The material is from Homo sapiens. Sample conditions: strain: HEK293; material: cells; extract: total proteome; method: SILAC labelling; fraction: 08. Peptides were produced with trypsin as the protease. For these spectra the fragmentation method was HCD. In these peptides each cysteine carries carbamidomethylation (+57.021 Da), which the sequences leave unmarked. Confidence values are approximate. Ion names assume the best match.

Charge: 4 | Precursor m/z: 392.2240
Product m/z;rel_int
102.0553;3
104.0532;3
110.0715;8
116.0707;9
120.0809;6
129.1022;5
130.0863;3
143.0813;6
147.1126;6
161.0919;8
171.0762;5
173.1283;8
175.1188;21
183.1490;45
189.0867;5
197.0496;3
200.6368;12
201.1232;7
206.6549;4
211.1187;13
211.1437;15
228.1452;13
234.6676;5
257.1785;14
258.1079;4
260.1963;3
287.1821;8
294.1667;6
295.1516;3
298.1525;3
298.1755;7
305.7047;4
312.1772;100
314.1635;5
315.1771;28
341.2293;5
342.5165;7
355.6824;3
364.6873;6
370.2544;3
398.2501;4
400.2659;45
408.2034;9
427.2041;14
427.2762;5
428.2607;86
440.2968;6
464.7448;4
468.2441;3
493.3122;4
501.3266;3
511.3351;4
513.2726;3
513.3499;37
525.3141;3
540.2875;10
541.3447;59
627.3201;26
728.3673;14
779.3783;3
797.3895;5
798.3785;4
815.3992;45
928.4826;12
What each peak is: {"y2": 312.1772, "b4": 428.2607, "b5": 541.3447, "a4": 400.2659, "LP-CO internal": 183.1490, "y7": 815.3992, "a5": 513.3499, "b3": 315.1771, "y5": 627.3201, "y1": 175.1188, "LP internal": 211.1437, "y6": 728.3673, "y3": 427.2041, "b2-NH3": 211.1187, "b2": 228.1452, "y8": 928.4826, "y4": 540.2875, "y7(2+)": 408.2034, "SL-CO internal": 173.1283, "ST-CO internal": 161.0919, "a3": 287.1821, "immonium H": 110.0715, "y9(3+)": 342.5165, "PLS internal": 298.1755, "SL internal": 201.1232, "y2-H2O": 294.1667, "y6(2+)": 364.6873, "y5(2+)": 314.1635, "ST internal": 189.0867, "y7-H2O": 797.3895, "ST-H2O internal": 171.0762, "y7-NH3": 798.3785, "y8(2+)": 464.7448, "b3-NH3": 298.1525, "y6-H2O(2+)": 355.6824, "y9(2+)": 513.2726, "y2-NH3": 295.1516}
Hits: {"ARSLLPLSTSLDHR": 0.99}
PTMs: none
Calculated monoisotopic mass: 1564.8685 Da
Mass error: -1.0 ppm
Matched intensity: 84%
Protein match: Gem-associated protein 5 (GEMIN5, Q8TEQ6)
Position in protein: 845-858
Protein's organism: Homo sapiens
Neutral mass: 1564.867 Da